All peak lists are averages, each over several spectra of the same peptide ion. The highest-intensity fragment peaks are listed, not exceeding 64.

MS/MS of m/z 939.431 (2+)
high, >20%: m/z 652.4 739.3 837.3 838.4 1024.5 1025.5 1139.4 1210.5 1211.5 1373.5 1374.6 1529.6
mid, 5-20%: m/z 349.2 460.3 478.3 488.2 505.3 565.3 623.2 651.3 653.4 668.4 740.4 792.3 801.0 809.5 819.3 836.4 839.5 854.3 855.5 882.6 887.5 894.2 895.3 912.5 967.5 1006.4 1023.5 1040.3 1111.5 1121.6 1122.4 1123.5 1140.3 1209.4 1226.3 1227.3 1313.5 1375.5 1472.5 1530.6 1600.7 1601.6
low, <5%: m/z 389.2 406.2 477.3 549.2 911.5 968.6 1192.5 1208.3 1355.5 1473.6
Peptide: NYAGVYWGEVSSSETTK
Estimated confidence: 99%
Formula: C83H120N20O30
Calculated mass: 1876.8479 Da
Protein match: Probable pyruvate decarboxylase Pdc101 (pdc101, Q92345)
Residues: 262-278
Protein's organism: Schizosaccharomyces pombe
Labelled peaks: 349.2 -> y3 or b3, 389.2 -> b4-NH3, 406.2 -> b4, 460.3 -> y4-H2O, 477.3 -> a5, 478.3 -> y4, 488.2 -> b5-NH3, 505.3 -> b5, 565.3 -> y5, 651.3 -> b6-NH3, 652.4 -> y6, 653.4 -> y6 M+1, 668.4 -> b6, 739.3 -> y7, 740.4 -> y7 M+1, 801.0 -> y15++, 836.4 -> b7-H2O, 837.3 -> b7-NH3, 838.4 -> y8, 839.5 -> y8 M+1, 854.3 -> b7, 882.6 -> y16++, 894.2 -> b8-NH3, 895.3 -> b8-NH3 M+1, 911.5 -> b8, 967.5 -> y9, 968.6 -> y9 M+1, 1006.4 -> y10-H2O, 1023.5 -> b9-NH3, 1024.5 -> y10, 1025.5 -> y10 M+1, 1040.3 -> b9, 1111.5 -> a10, 1121.6 -> b10-H2O, 1122.4 -> b10-NH3, 1123.5 -> b10-NH3 M+1, 1139.4 -> b10, 1140.3 -> b10 M+1, 1192.5 -> y11-H2O, 1209.4 -> b11-NH3, 1210.5 -> y11, 1211.5 -> y11 M+1, 1226.3 -> b11, 1227.3 -> b11 M+1, 1313.5 -> b12, 1355.5 -> y12-H2O, 1373.5 -> y12, 1374.6 -> y12 M+1, 1472.5 -> y13, 1473.6 -> y13 M+1, 1529.6 -> y14 or b14, 1600.7 -> y15, 1601.6 -> y15 M+1

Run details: Sample source (organism): Schizosaccharomyces pombe. The method of fragmentation was CID. Fragment tolerance: 0.5 m/z.